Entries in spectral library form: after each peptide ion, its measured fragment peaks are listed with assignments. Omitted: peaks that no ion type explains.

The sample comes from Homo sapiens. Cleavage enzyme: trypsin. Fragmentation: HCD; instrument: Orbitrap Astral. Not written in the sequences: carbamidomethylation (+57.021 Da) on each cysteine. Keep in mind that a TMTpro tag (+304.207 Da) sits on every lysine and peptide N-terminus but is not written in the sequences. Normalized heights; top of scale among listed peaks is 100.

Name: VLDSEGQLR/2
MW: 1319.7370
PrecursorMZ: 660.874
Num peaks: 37
112.087 4 imm. R-NH3
158.092 6 y1-NH3
175.119 32 y1
186.087 2 internal GQ
199.070 1 internal SE-H2O
217.082 4 internal SE
271.176 8 y2-NH3
288.202 3 y2
299.171 2 internal GQL
305.213 12 intact tag
376.286 14 a1
399.236 3 y3-NH3
402.160 2 internal SEGQ
404.283 20 b1
456.259 4 y4-NH3
473.282 35 y4
517.368 7 b2
585.296 3 y5-NH3
602.326 2 y5
632.393 26 b3
651.870 1 parent-H2O++
652.361 3 parent-NH3++
671.346 3 y6-H2O
672.328 4 y6-NH3
689.355 100 y6
701.413 3 b4-H2O
719.427 11 b4
787.360 3 y7-NH3
804.386 7 y7
820.472 3 a5
848.469 16 b5
887.476 2 b6-H2O
900.440 1 y8-NH3
905.491 6 b6
917.468 19 y8
1005.553 2 a7
1033.548 9 b7
Reliability: confident

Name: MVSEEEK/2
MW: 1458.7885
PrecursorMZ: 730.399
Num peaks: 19
305.213 40 intact tag
408.258 30 a1
436.254 100 b1
451.318 53 y1
507.328 11 a2
535.321 60 b2
562.353 5 y2-H2O
580.359 18 y2
622.352 27 b3
691.393 6 y3-H2O
709.401 19 y3
723.403 8 a4
751.399 24 b4
838.445 18 y4
852.443 8 a5
880.445 23 b5
925.476 41 y5
1009.478 23 b6
1024.549 19 y6
Reliability: confident

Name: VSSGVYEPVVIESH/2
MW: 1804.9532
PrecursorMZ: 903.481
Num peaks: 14
110.072 58 imm. H
136.076 27 imm. Y
156.076 100 y1
225.096 19 y2-H2O
243.108 18 y2
354.141 10 y3-H2O
372.149 10 y3
485.233 19 y4
491.313 19 b2
635.366 32 b4
734.432 48 b5
897.501 46 b6
1026.544 21 b7
1650.875 25 b13
Reliability: confident